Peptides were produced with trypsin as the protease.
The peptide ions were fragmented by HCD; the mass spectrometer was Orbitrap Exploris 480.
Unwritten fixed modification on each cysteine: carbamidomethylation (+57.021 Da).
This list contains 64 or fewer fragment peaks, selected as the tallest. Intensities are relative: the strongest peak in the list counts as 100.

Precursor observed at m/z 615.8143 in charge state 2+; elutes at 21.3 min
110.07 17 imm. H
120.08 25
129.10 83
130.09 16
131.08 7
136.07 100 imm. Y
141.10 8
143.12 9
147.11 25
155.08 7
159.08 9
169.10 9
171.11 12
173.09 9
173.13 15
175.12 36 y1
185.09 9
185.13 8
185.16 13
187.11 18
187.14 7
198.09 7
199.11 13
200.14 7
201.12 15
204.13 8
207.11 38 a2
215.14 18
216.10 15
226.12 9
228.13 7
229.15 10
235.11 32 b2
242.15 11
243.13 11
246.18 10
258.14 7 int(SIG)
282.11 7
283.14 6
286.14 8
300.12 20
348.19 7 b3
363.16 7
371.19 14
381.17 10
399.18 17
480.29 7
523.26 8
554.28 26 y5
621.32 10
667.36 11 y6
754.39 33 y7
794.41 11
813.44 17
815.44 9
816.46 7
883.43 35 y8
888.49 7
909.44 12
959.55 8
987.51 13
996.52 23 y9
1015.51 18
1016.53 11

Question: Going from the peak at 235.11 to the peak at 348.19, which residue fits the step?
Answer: Observed difference: 113.08. Matching residue: leucine or isoleucine (L/I). Residue mass: 113.08.

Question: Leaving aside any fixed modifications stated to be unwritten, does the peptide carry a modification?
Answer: Negative.

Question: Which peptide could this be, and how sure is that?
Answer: AYLESIGQGHR (99%)

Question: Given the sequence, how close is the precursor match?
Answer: Referenced to the computed m/z of 615.8149, the error is -1.0 ppm.

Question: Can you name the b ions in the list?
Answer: b2 and b3.

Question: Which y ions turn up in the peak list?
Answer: y1, y5, y6, y7, y8 and y9.

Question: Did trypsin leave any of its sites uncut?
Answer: No missed cleavages.